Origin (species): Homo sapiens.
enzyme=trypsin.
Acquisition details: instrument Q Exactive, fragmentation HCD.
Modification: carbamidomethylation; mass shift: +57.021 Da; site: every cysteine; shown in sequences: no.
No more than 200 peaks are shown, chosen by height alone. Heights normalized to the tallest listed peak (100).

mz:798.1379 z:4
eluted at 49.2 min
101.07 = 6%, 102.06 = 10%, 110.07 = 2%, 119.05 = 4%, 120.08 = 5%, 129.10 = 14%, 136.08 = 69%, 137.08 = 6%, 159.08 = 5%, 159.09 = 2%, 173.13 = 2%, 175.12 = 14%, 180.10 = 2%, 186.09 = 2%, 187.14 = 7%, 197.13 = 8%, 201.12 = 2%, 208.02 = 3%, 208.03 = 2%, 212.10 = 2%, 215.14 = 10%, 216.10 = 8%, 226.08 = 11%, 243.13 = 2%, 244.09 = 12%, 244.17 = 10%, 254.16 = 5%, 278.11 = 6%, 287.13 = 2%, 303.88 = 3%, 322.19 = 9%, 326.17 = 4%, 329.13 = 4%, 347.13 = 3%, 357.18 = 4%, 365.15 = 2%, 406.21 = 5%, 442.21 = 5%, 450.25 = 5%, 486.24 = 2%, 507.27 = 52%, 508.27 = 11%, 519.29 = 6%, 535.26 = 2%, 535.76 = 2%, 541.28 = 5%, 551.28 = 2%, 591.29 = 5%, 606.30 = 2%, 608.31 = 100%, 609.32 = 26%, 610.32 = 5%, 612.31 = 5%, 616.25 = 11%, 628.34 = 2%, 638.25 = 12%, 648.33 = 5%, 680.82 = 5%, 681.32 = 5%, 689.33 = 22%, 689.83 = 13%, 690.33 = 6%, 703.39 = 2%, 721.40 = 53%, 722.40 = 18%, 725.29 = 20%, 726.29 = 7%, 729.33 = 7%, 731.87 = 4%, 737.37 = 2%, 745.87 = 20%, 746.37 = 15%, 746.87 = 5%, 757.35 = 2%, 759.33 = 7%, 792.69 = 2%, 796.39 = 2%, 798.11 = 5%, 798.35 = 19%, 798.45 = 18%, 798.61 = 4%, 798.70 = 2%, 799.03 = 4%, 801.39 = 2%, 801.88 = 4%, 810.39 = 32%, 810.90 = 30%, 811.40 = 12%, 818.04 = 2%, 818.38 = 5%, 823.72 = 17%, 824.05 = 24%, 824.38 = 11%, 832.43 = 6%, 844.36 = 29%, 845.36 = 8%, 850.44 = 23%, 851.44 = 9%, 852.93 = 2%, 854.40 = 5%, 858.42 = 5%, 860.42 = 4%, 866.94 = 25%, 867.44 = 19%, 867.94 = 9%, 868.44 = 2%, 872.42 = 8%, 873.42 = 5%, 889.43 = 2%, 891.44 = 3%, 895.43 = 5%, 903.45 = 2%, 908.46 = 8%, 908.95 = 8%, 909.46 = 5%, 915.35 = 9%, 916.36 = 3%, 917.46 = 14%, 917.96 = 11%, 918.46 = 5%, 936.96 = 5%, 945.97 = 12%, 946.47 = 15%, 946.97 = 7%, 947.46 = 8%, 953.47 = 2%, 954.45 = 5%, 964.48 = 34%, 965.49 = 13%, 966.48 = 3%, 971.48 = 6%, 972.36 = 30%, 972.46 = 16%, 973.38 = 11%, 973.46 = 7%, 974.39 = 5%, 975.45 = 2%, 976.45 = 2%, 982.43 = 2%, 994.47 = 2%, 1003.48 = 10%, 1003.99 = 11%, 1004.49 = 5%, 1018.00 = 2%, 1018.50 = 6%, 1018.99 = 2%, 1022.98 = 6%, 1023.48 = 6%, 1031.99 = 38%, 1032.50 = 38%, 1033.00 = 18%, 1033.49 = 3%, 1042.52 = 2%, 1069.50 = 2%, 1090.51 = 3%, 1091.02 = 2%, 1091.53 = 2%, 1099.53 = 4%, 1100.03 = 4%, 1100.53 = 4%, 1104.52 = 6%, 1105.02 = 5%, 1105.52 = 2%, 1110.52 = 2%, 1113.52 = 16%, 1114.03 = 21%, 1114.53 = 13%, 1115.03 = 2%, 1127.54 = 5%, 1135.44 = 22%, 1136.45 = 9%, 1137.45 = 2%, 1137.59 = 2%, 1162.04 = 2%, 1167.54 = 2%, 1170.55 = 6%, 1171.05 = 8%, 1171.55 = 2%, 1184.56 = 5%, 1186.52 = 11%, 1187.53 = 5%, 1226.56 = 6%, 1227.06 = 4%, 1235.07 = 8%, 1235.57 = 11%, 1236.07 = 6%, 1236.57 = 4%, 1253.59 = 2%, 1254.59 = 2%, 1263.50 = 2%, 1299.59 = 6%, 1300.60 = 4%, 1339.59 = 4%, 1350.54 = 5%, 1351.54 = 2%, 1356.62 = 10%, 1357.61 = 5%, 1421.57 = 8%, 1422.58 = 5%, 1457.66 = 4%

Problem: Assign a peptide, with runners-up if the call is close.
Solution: RPSCDIDKPPPNIELTGN[+0.9840]GYNELTGQFR - very high, 99%

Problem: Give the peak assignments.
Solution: 101.07 [immonium Q], 102.06 [immonium E], 120.08 [immonium F], 136.08 [immonium Y], 137.08 [immonium Y isotope], 159.08 [int. TG], 175.12 [y1], 186.09 [int. GQ], 187.14 [int. LT-CO], 197.13 [int. LT-H2O], 212.10 [int. PN], 215.14 [int. LT], 216.10 [int. NE-CO], 226.08 [int. NE-H2O], 243.13 [int. IE], 244.09 [int. NE], 254.16 [b2], 278.11 [int. YN], 287.13 [int. TGQ], 322.19 [y2], 357.18 [b9+++], 406.21 [int. PPPN], 450.25 [y3], 507.27 [y4], 508.27 [y4 isotope], 519.29 [int. PPPNI], 535.26 [b9++], 535.76 [b9++ isotope], 551.28 [int. PPNIE], 591.29 [y5-NH3], 608.31 [y5], 609.32 [y5 isotope], 610.32 [y5 2nd isotope], 616.25 [b5], 648.33 [int. PPPNIE], 680.82 [b12-NH3++], 681.32 [b12-NH3++ isotope], 689.33 [b12++], 689.83 [b12++ isotope], 690.33 [b12++ 2nd isotope], 703.39 [y6-H2O], 721.40 [y6], 722.40 [y6 isotope], 729.33 [b6], 737.37 [b13-NH3++], 745.87 [b13++], 746.37 [b13++ isotope], 746.87 [b13++ 2nd isotope], 801.39 [b14-H2O++], 801.88 [b14-NH3++], 810.39 [b14++], 810.90 [b14++ isotope], 811.40 [b14++ 2nd isotope], 823.72 [b22+++], 824.05 [b22+++ isotope], 824.38 [b22+++ 2nd isotope], 832.43 [y7-H2O], 844.36 [b7], 845.36 [b7 isotope], 850.44 [y7], 851.44 [y7 isotope], 858.42 [b15-NH3++], 866.94 [b15++], 867.44 [b15++ isotope], 867.94 [b15++ 2nd isotope], 868.44 [b15++ 3rd isotope], 908.46 [b16-H2O++], 908.95 [b16-H2O++ isotope], 909.46 [b16-H2O++ 2nd isotope], 917.46 [b16++], 917.96 [b16++ isotope], 918.46 [b16++ 2nd isotope], 936.96 [b17-H2O++], 945.97 [b17++], 946.47 [b17++ isotope], 946.97 [b17++ 2nd isotope], 947.46 [y8-NH3], 954.45 [b8-H2O], 964.48 [y8], 965.49 [y8 isotope], 966.48 [y8 2nd isotope], 972.46 [b8], 973.46 [b8 isotope], 994.47 [b18-H2O++], 1003.48 [b18++], 1003.99 [b18++ isotope], 1004.49 [b18++ 2nd isotope], 1022.98 [b19-H2O++], 1023.48 [b19-H2O++ isotope], 1031.99 [b19++], 1032.50 [b19++ isotope], 1033.00 [b19++ 2nd isotope], 1033.49 [b19++ 3rd isotope], 1069.50 [b9], 1104.52 [b20-H2O++], 1105.02 [b20-H2O++ isotope], 1105.52 [b20-H2O++ 2nd isotope], 1110.52 [y9-NH3], 1113.52 [b20++], 1114.03 [b20++ isotope], 1114.53 [b20++ 2nd isotope], 1115.03 [b20++ 3rd isotope], 1127.54 [y9], 1162.04 [b21-NH3++], 1167.54 [y10-NH3], 1170.55 [b21++], 1171.05 [b21++ isotope], 1171.55 [b21++ 2nd isotope], 1184.56 [y10], 1226.56 [b22-NH3++], 1227.06 [b22-NH3++ isotope], 1235.07 [b22++], 1235.57 [b22++ isotope], 1236.07 [b22++ 2nd isotope], 1236.57 [b22++ 3rd isotope], 1299.59 [y11], 1339.59 [y12-NH3], 1356.62 [y12], 1357.61 [y12 isotope], 1457.66 [y13]

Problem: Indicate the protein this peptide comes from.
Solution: Complement component C7 (C7, P10643), residues 125 to 152.

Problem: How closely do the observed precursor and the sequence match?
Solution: The m/z should be 798.1372 in theory, so the error is +0.9 ppm.

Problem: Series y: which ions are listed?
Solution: y1, y2, y3, y4, y5, y6, y7, y8, y9, y10, y11, y12 and y13.

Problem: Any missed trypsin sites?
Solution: No missed cleavages.